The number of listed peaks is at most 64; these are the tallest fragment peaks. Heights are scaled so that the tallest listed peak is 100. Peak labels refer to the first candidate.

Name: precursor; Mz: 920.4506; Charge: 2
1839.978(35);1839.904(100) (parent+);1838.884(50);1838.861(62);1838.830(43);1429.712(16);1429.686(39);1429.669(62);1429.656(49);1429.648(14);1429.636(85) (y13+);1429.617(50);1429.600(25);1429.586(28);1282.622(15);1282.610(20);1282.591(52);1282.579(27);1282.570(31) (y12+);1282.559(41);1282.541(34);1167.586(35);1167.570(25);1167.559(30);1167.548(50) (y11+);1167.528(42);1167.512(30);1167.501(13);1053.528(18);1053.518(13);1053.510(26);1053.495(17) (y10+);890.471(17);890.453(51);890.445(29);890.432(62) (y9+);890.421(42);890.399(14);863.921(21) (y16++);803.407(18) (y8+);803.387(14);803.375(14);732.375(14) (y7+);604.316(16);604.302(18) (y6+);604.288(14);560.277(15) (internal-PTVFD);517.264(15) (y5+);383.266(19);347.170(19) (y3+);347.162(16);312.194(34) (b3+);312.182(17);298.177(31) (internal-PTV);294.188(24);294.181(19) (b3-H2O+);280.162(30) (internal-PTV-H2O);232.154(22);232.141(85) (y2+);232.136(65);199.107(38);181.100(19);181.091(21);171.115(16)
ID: IPTVFDNYSAQSAVDGR - 99%
Theoretical neutral mass: 1838.8799 Da; Mass error: +3.7 ppm; Share of listed intensity explained: 33%; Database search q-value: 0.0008; Taxon: Homo sapiens; Stretches of unproven order: P2-T3, A13-V14, G16-R17

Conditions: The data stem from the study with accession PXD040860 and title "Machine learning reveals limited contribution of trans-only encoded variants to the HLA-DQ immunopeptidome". The biological material was derived from Homo sapiens. Conditions of this sample: run type: fraction series; strain: IHW09100; material: HLA-homozygous B lymphoblastoid cells; medium: RPMI with 15% fetal bovine serum and sodium pyruvate; extract: HLA-DQ-bound peptides (SPVL3 antibody affinity eluate); fraction: RP-HPLC fraction 21. No protease was added before measurement. Note that the instrument was TripleTOF 5600.